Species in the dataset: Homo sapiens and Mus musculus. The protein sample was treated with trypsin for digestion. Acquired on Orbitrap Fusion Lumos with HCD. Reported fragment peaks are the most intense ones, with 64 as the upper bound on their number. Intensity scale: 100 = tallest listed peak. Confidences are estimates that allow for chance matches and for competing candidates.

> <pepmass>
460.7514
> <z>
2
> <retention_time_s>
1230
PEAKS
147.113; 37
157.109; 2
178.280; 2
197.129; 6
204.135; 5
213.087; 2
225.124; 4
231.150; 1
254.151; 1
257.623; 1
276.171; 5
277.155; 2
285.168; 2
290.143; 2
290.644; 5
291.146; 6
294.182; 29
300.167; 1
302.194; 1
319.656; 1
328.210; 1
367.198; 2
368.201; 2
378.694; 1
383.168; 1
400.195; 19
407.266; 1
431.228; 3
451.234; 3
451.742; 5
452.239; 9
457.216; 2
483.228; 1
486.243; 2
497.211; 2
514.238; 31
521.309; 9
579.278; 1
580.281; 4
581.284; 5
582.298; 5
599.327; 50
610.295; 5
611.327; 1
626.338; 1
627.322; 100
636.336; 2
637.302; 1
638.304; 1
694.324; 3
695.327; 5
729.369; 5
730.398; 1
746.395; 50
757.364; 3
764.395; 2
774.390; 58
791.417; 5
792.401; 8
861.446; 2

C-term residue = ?
K, lysine.

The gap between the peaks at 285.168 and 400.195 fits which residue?
Gap of 115.027 observed, consistent with residue mass 115.027 for aspartate (D).

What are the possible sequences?
1) RQDGGLFK 99%

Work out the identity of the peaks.
y1 147.113, y2 294.182, y3 407.266, y5 521.309, y6 636.336, y7 764.395, b2 285.168, b3 400.195, b4 457.216, b5 514.238, b5++ 257.623, b6 627.322, b7 774.390, y2-H2O 276.171, y2-NH3 277.155, b3-NH3 383.168, b5-NH3 497.211, b6-NH3 610.295, b7-NH3 757.364, b7-H2O++ 378.694, a5 486.243, a6 599.327, a7 746.395, prec-H2O++ 451.742, prec-NH3++ 452.239

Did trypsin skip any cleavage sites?
The missed-cleavage count is 1, with no cut after R1.

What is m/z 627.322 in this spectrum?
m/z 627.322 represents b6, namely the first 6 residues (RQDGGL), charge 1+.

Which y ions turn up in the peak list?
y1, y2, y3, y5, y6 and y7.

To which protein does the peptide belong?
Transcription factor 7-like 2 (TCF7L2, Q9NQB0, Homo sapiens), residues 89 to 96 (other genes whose proteins hold it: 2).